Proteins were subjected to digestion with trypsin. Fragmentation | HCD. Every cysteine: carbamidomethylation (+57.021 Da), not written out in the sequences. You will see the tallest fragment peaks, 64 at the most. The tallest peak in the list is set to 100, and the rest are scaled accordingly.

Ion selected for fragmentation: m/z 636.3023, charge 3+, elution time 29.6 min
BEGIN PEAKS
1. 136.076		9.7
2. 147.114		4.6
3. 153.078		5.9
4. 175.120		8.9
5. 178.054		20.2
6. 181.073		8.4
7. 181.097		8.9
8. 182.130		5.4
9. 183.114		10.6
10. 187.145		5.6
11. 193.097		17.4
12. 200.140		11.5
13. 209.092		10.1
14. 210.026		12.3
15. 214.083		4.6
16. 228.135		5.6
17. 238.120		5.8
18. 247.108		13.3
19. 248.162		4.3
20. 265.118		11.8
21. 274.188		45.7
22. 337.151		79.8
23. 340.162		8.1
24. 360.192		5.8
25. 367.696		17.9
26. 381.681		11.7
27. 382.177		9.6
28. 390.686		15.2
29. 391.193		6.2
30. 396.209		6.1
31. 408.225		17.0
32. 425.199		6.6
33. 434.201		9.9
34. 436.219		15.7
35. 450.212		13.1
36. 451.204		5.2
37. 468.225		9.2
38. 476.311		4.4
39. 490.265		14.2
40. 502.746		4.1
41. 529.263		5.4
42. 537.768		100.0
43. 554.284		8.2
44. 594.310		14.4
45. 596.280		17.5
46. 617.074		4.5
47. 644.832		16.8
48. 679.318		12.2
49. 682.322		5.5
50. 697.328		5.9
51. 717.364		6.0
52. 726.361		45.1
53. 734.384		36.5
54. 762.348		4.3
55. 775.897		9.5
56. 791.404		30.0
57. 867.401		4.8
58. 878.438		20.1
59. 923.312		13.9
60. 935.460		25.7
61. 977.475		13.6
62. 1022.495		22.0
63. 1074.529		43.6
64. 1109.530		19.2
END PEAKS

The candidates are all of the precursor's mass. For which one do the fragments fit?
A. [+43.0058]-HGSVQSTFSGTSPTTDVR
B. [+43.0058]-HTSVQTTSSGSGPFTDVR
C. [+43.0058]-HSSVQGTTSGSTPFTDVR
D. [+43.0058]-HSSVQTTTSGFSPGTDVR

B

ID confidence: 0.85
Assigned peaks:
| m/z | ion |
|---|---|
| 175.120 | y1 |
| 274.188 | y2 |
| 490.265 | y4 |
| 734.384 | y6 |
| 367.696 | y6²⁺ |
| 791.404 | y7 |
| 396.209 | y7²⁺ |
| 878.438 | y8 |
| 935.460 | y9 |
| 1022.495 | y10 |
| 1109.530 | y11 |
| 181.073 | b1 |
| 468.225 | b4 |
| 596.280 | b5 |
| 697.328 | b6 |
| 717.364 | y6-NH3 |
| 502.746 | y10-H2O²⁺ |
| 450.212 | b4-H2O |
| 679.318 | b6-H2O |
| 340.162 | b6-H2O²⁺ |
| 390.686 | b7-H2O²⁺ |
| 867.401 | b8-H2O |
| 434.201 | b8-H2O²⁺ |
| 153.078 | a1 |